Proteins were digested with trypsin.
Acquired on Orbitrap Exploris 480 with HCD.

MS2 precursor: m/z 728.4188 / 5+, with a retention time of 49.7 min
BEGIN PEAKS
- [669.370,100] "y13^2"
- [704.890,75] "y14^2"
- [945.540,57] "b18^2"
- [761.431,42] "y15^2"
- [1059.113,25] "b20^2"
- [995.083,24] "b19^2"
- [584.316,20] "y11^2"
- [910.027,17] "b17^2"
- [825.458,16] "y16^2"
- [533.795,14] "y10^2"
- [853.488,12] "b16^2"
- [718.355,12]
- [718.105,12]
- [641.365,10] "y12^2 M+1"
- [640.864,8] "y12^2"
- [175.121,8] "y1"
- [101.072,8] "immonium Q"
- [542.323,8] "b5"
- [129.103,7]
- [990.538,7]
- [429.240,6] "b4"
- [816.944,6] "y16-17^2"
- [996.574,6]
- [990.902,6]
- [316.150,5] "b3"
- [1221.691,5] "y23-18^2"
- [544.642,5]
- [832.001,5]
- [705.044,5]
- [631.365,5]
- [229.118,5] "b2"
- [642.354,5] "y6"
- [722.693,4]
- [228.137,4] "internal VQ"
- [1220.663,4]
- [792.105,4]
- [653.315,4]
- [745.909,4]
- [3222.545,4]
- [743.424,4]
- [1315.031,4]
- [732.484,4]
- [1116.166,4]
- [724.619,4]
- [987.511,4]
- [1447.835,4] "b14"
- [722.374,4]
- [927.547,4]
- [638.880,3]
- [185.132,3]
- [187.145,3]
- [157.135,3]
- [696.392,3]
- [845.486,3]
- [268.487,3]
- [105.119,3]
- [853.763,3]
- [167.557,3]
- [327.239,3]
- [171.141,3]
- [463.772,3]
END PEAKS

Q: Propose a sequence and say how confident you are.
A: LDSLIKPPGSLGRLEELAVQLAGITGNPRPVVGDR
Estimated probability: 0.99
Close rivals: none found

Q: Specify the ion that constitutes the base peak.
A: At m/z 669.370: y13^2, corresponding to the last 13 residues (GITGNPRPVVGDR), charge 2+.

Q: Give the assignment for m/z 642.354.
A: m/z: 642.354 | Ion: y6 | Description: the last 6 residues (PVVGDR), charge 1+